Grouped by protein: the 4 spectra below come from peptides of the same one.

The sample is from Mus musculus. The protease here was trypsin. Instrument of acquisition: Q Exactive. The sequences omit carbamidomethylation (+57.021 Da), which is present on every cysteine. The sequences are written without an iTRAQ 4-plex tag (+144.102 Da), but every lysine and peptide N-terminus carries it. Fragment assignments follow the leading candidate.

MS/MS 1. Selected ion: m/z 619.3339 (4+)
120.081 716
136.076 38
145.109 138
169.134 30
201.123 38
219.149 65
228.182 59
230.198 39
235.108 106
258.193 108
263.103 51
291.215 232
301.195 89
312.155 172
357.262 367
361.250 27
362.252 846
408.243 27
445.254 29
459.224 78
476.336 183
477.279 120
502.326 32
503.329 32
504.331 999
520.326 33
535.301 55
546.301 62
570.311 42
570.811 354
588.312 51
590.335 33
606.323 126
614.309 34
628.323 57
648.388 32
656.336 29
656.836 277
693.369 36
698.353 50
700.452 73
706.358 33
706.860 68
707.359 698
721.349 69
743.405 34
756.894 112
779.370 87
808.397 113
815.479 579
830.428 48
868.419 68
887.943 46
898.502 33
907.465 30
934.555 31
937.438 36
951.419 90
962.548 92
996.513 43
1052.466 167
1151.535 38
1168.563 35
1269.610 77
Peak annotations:
291.215: y_1
362.252: y_2
477.279: y_3
606.323: y_4
721.349: y_5
868.419: y_6
570.811: y_7++
628.323: y_8++
656.836: y_9++
707.359: y_10++
756.894: y_11++
830.428: y_12++
887.943: y_13++
258.193: b_1
357.262: b_2
504.331: b_3
700.452: b_5
815.479: b_6
962.548: b_7
588.312: y_4-H2O
698.353: y_10-H2O++
230.198: a_1
476.336: a_3
934.555: a_7
201.123: int VT
235.108: int DF-CO
263.103: int DF
312.155: int PVD
445.254: int GDK
459.224: int FPVD
535.301: int DKF
546.301: int TGDK
120.081: F immonium
145.109: cleaved tag
Peptide matches:
#1 IVFPVDFVTGDKFDEN(deam)AK | 99%

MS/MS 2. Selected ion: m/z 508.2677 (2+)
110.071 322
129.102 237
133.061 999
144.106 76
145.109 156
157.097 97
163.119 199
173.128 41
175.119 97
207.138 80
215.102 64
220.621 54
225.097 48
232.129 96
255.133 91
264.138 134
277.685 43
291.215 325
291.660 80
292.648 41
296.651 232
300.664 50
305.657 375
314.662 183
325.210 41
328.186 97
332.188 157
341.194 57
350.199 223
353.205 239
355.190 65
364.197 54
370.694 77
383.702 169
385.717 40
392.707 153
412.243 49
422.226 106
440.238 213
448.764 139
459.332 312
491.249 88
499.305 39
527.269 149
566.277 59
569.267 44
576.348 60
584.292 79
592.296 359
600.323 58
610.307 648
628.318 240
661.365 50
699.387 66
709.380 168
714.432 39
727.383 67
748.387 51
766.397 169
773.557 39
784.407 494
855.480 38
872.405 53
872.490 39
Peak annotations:
133.061: y_1
232.129: y_2
353.205: b_2
440.238: b_3
527.269: b_4
264.138: b_4++
628.318: b_5
314.662: b_5++
727.383: b_6
364.197: b_6++
784.407: b_7
392.707: b_7++
215.102: y_2-NH3
422.226: b_3-H2O
255.133: b_4-H2O++
610.307: b_5-H2O
305.657: b_5-H2O++
709.380: b_6-H2O
355.190: b_6-H2O++
766.397: b_7-H2O
383.702: b_7-H2O++
325.210: a_2
412.243: a_3
600.323: a_5
699.387: a_6
129.102: int VG-CO
157.097: int VG
225.097: int HS
110.071: H immonium
145.109: cleaved tag
Peptide matches:
#1 AHSSTVGVN | 99%

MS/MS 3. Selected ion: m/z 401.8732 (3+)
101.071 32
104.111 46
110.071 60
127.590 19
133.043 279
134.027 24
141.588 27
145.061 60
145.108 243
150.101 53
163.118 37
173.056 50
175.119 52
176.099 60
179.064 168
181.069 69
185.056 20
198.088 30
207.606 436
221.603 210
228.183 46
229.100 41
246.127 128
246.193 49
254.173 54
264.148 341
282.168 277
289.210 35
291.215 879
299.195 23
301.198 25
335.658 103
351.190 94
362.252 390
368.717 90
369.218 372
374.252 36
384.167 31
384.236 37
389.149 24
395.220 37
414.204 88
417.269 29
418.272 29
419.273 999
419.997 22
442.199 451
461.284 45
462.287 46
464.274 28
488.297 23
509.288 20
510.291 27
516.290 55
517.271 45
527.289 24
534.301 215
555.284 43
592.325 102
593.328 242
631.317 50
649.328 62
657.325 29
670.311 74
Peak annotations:
291.215: y_1
362.252: y_2
419.273: y_3
534.301: y_4
649.328: y_5
282.168: b_1
141.588: b_1++
442.199: b_2
221.603: b_2++
555.284: b_3
670.311: b_4
335.658: b_4++
516.290: y_4-H2O
517.271: y_4-NH3
631.317: y_5-H2O
384.167: b_5-H2O++
254.173: a_1
414.204: a_2
527.289: a_3
145.061: int N(deam)G-CO
173.056: int N(deam)G
389.149: int CLD
110.071: H immonium
133.043: C(cam) immonium
145.108: cleaved tag
Peptide matches:
#1 HCLDN(deam)GAK | 99%

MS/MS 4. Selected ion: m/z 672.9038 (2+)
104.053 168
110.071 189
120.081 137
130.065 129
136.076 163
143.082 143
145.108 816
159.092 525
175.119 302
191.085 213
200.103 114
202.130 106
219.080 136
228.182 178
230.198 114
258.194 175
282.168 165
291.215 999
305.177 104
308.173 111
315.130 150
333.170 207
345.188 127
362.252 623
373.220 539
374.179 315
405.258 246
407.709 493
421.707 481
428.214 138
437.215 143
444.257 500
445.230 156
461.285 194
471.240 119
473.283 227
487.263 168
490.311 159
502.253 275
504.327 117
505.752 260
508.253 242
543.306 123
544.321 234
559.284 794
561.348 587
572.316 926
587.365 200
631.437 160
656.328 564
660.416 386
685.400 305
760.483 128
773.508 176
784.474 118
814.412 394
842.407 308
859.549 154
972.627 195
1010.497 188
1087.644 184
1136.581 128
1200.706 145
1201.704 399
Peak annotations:
291.215: y_1
362.252: y_2
490.311: y_3
561.348: y_4
660.416: y_5
773.508: y_6
544.321: y_9++
258.194: b_1
373.220: b_2
444.257: b_3
572.316: b_4
685.400: b_5
784.474: b_6
473.283: y_3-NH3
230.198: a_1
315.130: int N(deam)AQ
428.214: int N(deam)AQI
145.108: cleaved tag
Peptide matches:
#1 IN(deam)AQIVAQAK | 99%

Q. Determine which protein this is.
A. Phosphoglycerate kinase 2 (Pgk2, P09041).

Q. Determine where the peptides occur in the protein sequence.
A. HCLDNGAK (49-56), AHSSTVGVN (172-180), IVFPVDFVTGDKFDENAK (280-297), INAQIVAQAK (323-332).

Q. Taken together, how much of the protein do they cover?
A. Residues covered: 45; residues in the protein: 417; coverage: 11%.